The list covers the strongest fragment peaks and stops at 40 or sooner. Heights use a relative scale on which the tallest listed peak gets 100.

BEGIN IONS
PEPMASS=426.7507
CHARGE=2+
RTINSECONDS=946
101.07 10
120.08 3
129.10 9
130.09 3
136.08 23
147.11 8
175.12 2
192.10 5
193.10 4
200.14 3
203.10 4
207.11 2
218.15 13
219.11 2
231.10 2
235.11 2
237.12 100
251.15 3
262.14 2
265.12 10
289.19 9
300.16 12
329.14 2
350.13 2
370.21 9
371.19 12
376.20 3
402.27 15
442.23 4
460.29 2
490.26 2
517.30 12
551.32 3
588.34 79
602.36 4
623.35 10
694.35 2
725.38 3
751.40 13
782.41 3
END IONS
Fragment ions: y1-H2O = 129.10; y1-NH3 = 130.09; y1 = 147.11; b2 = 251.15; y2 = 262.14; y6++ = 370.21; y5 = 602.36
Candidates, best first:
1. LHNLLDK: 0.90
PTMs: none; Chemical formula: C38H65N11O11; Calculated monoisotopic mass: 851.4865 Da; Bond coverage: 4 of 6; Protein match: ATPase-like protein (Celly_3177, F0REH9); Position in protein: 143-149; Taxon: Cellulophaga lytica; Measured neutral mass: 851.487 Da
Further peaks fit a co-eluting peptide: TYADLAAK/2 at m/z 426.73, with y2 = 218.15; b2 = 265.12; y3 = 289.19; y4 = 402.27; y5 = 517.30; y6 = 588.34; y7 = 751.40

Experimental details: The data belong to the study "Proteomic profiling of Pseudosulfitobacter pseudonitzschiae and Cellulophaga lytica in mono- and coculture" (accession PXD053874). Organisms in this study: Cellulophaga lytica and Pseudosulfitobacter pseudonitzschiae. Recorded for this sample: material: cells from agar colonies; medium: RMAR agar (1.2% agar). The proteins had been digested by trypsin. Tandem mass spectra were obtained on Orbitrap Exploris 480 by means of HCD fragmentation.